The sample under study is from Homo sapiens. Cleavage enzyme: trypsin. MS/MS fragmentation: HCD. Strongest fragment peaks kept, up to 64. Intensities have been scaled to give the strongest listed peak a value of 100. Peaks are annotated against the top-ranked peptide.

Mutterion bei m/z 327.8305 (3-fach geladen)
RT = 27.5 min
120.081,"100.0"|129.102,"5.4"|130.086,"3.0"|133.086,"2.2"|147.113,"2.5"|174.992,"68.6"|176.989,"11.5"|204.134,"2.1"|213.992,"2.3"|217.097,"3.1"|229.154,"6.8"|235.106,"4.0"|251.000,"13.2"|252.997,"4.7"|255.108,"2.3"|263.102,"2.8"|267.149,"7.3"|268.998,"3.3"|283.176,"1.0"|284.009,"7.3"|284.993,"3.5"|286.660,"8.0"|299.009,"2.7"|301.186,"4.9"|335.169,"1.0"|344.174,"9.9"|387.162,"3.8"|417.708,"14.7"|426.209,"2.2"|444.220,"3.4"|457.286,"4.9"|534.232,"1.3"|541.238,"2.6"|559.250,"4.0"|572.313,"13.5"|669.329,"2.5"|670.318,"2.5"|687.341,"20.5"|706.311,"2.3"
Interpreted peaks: y1 = 147.113; y2 = 204.134; y3 = 301.186; y4 = 457.286; y5 = 572.313; y5^2+ = 286.660; y6 = 687.341; y6^2+ = 344.174; y7^2+ = 417.708; y1-H2O = 129.102; y1-NH3 = 130.086; y3-H2O = 283.176; y6-H2O = 669.329; y6-NH3 = 670.318; y6-H2O^2+ = 335.169; a2 = 267.149; int(FD-CO) = 235.106; int(FD) = 263.102; int(DN[Deamidated]R) = 387.162; int(N[Deamidated]RPG) = 426.209; int(FDN[Deamidated]R) = 534.232; imm(F) = 120.081
Call: FFDN[Deamidated]RPGK
P(correct): 99%
PTMs: deamidation on N4; Monoisotopic mass: 980.4716 Da; Precursor error: -1.9 ppm; From protein: 2'-5'-oligoadenylate synthase 2 (OAS2, P29728); Protein positions: 188-195; Taxon: Homo sapiens; Measured neutral mass: 980.470 Da; Stretches of unproven order: none